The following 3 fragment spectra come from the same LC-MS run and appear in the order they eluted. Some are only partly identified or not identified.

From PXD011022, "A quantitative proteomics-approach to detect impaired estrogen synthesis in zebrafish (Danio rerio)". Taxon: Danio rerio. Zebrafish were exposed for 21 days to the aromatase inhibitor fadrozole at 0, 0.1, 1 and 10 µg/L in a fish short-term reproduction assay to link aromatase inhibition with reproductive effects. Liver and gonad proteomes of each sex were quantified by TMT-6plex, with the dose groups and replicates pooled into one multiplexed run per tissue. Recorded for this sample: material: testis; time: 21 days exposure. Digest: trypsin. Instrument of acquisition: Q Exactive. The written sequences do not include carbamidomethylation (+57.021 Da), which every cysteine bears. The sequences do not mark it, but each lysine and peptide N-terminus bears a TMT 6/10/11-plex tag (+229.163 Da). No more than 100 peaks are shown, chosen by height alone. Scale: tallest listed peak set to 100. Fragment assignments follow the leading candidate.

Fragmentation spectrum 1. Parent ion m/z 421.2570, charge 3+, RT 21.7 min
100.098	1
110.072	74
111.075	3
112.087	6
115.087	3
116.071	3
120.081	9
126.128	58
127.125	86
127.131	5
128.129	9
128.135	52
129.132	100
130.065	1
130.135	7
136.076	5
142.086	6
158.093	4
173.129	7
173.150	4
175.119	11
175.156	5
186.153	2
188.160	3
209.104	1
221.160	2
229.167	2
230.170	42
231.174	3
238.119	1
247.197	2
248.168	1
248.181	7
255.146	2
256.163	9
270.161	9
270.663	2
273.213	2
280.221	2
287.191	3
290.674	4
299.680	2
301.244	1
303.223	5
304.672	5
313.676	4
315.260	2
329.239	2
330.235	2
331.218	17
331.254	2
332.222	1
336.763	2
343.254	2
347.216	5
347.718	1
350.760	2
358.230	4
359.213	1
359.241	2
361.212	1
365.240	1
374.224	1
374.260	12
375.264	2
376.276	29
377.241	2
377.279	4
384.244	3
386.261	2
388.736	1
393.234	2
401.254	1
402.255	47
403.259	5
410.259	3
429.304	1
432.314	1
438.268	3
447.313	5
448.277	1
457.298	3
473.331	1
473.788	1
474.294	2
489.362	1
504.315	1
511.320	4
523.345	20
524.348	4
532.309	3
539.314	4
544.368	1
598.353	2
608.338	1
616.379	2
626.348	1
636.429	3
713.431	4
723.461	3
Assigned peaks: [(110.072, "H immonium"), (111.075, "H immonium M+1"), (120.081, "F immonium"), (126.128, "reporter"), (127.125, "reporter"), (127.131, "reporter"), (128.129, "reporter"), (128.135, "reporter"), (129.132, "reporter"), (130.135, "reporter"), (209.104, "int AH"), (230.170, "tag ion"), (231.174, "tag ion M+1"), (270.161, "b3 2+"), (270.663, "b3 2+ M+1"), (303.223, "a1"), (304.672, "b4-H2O 2+"), (313.676, "b4 2+"), (331.218, "b1"), (332.222, "b1 M+1"), (361.212, "b5-H2O 2+"), (374.260, "a2"), (375.264, "a2 M+1"), (376.276, "y1"), (377.279, "y1 M+1"), (384.244, "b2-H2O"), (402.255, "b2"), (403.259, "b2 M+1"), (511.320, "a3"), (523.345, "y2"), (524.348, "y2 M+1"), (539.314, "b3"), (598.353, "a4"), (608.338, "b4-H2O"), (626.348, "b4"), (636.429, "y3"), (723.461, "y4")]
Best candidate: TAHSLFK
Confidence: 0.80

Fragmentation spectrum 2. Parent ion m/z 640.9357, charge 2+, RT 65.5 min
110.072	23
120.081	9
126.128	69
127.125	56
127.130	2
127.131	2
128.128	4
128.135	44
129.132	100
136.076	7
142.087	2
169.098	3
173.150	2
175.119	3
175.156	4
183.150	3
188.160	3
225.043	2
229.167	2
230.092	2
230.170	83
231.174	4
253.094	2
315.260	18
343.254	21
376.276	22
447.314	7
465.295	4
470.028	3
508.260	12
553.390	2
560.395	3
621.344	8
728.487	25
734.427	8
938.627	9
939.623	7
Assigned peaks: [(126.128, "reporter"), (127.125, "reporter"), (127.130, "reporter"), (127.131, "reporter"), (128.128, "reporter"), (128.135, "reporter"), (129.132, "reporter"), (230.170, "tag ion"), (231.174, "tag ion M+1"), (315.260, "a1"), (343.254, "b1"), (376.276, "y1"), (447.314, "y2"), (553.390, "b3"), (560.395, "y3"), (728.487, "y5"), (938.627, "y7"), (939.623, "y7 M+1")]
Best candidate: LPLPALAK
Confidence: 0.80

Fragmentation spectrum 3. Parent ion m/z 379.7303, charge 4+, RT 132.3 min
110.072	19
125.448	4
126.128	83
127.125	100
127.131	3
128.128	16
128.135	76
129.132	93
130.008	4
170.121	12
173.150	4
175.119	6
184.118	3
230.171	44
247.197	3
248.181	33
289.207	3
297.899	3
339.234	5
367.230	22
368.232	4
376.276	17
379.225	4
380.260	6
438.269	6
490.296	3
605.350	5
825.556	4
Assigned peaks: nothing assigned
Best candidate: no peptide assigned